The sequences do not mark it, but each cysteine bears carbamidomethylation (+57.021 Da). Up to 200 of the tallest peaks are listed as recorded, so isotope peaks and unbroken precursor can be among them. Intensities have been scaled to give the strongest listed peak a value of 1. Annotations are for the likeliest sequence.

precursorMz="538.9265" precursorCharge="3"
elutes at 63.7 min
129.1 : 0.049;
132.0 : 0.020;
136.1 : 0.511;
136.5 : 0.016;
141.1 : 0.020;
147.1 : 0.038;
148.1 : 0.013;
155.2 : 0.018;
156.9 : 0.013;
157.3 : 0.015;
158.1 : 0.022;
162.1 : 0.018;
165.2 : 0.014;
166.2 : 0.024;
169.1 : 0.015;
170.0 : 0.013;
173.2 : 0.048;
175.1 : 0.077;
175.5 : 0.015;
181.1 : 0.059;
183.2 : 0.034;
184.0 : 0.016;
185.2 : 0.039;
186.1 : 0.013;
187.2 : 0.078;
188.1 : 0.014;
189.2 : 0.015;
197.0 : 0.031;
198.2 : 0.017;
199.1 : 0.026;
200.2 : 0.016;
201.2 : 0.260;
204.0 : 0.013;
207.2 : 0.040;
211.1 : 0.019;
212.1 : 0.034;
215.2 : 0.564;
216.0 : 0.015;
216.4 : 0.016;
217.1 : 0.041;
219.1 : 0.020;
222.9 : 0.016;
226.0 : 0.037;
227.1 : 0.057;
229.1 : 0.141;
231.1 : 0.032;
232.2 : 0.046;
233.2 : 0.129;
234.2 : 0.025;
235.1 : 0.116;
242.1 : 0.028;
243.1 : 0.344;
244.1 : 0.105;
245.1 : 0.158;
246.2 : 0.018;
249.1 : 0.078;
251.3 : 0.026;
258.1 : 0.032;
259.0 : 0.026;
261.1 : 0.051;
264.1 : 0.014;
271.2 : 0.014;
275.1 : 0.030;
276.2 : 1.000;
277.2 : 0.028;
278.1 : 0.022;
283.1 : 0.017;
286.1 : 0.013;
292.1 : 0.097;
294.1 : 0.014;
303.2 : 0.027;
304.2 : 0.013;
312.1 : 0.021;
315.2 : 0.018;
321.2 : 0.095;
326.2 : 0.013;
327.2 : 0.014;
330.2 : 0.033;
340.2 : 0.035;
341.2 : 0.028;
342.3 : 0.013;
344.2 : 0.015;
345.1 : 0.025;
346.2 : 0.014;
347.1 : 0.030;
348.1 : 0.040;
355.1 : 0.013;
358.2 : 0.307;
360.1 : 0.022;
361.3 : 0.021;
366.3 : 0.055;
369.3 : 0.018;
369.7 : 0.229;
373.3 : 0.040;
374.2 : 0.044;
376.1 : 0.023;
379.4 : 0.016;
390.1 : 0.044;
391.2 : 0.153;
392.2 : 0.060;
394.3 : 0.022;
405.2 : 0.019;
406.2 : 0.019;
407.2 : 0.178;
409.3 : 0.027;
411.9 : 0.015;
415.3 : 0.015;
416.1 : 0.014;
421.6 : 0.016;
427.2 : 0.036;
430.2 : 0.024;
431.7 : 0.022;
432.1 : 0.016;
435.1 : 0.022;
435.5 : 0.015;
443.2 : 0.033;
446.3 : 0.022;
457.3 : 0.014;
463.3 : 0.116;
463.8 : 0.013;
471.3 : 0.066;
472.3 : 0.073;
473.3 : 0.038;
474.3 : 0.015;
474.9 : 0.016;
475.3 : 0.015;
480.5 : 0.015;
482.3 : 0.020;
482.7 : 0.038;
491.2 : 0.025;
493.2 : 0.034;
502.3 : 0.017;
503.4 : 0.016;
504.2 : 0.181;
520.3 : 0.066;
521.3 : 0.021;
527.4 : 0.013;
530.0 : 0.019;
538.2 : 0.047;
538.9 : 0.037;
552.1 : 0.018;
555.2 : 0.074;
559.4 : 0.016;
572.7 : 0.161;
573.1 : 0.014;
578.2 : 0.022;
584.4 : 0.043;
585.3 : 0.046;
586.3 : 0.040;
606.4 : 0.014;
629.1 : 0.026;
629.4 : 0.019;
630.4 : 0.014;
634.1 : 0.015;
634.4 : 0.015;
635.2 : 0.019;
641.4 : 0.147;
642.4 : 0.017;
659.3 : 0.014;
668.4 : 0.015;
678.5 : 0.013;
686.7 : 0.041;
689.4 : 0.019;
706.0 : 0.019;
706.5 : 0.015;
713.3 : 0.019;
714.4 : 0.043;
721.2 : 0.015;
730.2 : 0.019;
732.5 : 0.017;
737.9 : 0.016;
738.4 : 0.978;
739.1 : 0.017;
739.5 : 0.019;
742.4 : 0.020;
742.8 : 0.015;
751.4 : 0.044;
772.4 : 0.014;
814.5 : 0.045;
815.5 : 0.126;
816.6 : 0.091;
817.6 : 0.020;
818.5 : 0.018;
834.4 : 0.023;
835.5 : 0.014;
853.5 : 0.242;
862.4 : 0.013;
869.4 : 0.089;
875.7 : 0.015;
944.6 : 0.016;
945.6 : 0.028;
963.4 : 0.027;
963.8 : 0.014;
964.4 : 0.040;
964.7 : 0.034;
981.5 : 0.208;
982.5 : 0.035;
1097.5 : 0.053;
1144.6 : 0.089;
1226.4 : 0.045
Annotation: 175.1 is y1; 276.2 is y2; 391.2 is y3; 504.2 is y4; 641.4 is y5; 321.2 is y5++; 738.4 is y6; 369.7 is y6++; 853.5 is y7; 981.5 is y8; 1144.6 is y9; 572.7 is y9++; 751.4 is y12++; 243.1 is b2; 358.2 is b3; 471.3 is b4; 158.1 is y1-NH3; 258.1 is y2-H2O; 374.2 is y3-NH3; 215.2 is a2; 330.2 is a3; 136.1 is imm Y; 642.4 is y5 isotope; 982.5 is y8 isotope
ID: IEDLYQDPHLDTR
Chance of being right: 0.99
Mods: none
Elemental formula: C70H107N19O25
Precursor error: -6.7 ppm
Backbone bonds with an ion: 12 of 12
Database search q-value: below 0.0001
Protein match: GDP-mannose 4,6-dehydratase (AB1Y20_007264, A0AB34IUS4)
Residues: 61-73
Neutral mass: 1613.758 Da
Order taken from the database: none

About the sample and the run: Species sampled: Prymnesium parvum. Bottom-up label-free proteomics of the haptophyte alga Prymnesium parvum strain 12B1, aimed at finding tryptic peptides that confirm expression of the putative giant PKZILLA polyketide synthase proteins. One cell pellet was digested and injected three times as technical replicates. Recorded for this sample: strain: 12B1; material: lyophilized cell pellet; extract: tryptic peptides (urea/SDS lysate). Cleaved with trypsin. How were the spectra acquired? On Orbitrap Fusion, using HCD. Fragments were measured at unit resolution, so match them within 0.5 m/z.